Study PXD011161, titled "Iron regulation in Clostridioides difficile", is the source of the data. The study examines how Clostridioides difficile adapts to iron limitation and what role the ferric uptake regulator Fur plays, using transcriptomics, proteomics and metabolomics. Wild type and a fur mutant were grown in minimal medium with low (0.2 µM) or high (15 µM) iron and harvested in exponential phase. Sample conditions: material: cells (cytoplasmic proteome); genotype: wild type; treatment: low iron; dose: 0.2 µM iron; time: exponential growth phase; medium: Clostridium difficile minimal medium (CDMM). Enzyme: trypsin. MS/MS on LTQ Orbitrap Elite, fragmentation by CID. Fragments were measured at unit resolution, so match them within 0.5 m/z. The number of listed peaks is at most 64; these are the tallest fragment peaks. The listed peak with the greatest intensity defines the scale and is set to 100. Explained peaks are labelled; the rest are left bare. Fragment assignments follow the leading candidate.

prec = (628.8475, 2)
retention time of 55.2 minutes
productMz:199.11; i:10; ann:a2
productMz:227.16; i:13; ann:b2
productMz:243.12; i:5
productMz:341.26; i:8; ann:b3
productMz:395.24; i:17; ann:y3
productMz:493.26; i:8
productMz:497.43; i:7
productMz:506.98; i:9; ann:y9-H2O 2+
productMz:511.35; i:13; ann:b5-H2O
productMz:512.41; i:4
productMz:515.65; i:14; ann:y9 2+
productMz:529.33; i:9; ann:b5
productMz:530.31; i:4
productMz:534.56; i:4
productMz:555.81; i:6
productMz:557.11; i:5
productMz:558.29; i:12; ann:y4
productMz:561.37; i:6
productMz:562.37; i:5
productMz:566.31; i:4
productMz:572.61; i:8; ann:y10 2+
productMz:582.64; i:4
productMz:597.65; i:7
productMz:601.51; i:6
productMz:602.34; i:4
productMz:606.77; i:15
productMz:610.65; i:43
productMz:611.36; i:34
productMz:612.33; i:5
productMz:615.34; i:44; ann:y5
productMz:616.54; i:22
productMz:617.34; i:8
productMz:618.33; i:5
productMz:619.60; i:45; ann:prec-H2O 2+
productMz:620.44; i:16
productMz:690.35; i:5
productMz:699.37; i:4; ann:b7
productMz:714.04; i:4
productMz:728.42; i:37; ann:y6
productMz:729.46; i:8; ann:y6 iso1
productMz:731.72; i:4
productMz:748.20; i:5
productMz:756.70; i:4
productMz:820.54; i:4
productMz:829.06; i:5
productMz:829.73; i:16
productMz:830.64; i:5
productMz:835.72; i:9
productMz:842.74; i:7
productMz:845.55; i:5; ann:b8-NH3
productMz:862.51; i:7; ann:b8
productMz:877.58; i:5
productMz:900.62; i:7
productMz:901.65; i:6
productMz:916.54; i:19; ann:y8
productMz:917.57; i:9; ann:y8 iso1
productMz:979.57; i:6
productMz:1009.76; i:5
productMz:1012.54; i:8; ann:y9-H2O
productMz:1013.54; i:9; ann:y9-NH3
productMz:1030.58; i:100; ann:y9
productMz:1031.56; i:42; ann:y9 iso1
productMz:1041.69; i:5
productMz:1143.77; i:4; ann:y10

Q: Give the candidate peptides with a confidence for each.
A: IINSTLGYFTK
Assignment confidence: almost certain
Could also be: nothing close

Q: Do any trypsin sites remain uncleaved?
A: Zero missed sites.

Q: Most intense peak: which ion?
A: The identity of the m/z 1030.58 peak is y9: the last 9 residues (NSTLGYFTK), charge 1+.